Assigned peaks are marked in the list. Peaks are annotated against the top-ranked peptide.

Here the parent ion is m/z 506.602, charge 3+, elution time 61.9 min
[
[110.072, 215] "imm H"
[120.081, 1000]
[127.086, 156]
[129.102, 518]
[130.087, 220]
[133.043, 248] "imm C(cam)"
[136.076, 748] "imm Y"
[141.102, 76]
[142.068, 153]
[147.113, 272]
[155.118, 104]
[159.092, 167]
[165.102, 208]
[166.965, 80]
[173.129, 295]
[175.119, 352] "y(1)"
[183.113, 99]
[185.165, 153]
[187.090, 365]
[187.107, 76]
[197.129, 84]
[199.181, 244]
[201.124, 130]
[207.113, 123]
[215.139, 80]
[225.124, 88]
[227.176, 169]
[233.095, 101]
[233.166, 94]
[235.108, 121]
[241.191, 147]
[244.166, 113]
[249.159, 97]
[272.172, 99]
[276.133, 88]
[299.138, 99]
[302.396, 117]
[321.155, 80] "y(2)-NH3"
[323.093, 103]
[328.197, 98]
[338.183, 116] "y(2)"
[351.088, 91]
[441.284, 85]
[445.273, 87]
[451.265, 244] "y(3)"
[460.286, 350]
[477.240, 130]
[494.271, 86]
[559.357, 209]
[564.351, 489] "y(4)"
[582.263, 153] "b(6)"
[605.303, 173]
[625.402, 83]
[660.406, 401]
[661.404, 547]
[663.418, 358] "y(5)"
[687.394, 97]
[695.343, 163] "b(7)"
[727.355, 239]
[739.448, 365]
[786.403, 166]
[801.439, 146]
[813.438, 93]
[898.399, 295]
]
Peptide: ASHTANLC[Carbamidomethyl]VLLYR (firm, 99%)
Modifications: carbamidomethylation on C8
Intensity explained: 24%
Bond coverage: 7 of 12
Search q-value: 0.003
Observed mass: 1516.784 Da
Termini: one end was not made by the enzyme
Stretches of unproven order: A1-N6

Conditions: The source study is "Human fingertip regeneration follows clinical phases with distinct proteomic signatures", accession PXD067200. The analysed material came from Homo sapiens. Sample details: material: wound fluid; clinical group: fingertip amputation wound; treatment: silicone finger cap. Protease: trypsin. Analysis was carried out on Q Exactive HF.